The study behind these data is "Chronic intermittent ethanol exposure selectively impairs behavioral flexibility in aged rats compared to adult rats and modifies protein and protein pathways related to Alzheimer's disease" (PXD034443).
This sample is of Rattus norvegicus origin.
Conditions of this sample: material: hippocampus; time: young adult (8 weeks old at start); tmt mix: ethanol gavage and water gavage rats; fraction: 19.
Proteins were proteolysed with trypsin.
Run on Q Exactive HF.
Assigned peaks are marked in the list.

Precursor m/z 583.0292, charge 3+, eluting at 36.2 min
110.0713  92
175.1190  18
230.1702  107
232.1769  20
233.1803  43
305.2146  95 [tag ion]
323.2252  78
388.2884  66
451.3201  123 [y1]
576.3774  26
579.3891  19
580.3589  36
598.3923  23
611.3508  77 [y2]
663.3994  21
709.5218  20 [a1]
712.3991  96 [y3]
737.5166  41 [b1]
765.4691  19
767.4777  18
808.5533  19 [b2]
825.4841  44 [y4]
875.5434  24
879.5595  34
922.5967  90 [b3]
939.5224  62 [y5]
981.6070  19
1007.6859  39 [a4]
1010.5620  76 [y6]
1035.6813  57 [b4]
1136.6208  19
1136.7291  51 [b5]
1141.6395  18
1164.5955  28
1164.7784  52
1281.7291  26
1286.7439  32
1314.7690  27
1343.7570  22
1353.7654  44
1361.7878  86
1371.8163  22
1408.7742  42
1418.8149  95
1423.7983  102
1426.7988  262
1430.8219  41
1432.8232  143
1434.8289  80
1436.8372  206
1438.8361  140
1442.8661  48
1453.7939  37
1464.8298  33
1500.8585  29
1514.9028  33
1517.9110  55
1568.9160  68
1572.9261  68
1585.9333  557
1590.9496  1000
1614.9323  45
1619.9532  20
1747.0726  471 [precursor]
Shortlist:
  [TMTpro]-K[TMTpro]ANLTC[Carbamidomethyl]K[TMTpro] (0.90)
Mods: a TMTpro tag on the N-terminus, a TMTpro tag on K1, carbamidomethylation on C6 and a TMTpro tag on K7
Chemical formula: C58[13C]21H138N14[15N]6O20S
Theoretical neutral mass: 1746.0644 Da
Precursor mass error: +0.8 ppm
Intensity explained: 25%
Bond coverage: 6 of 6
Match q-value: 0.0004
Source protein: Vesicle transport protein SEC20 (Bnip1, Q8VHI8)
Residues: 97-103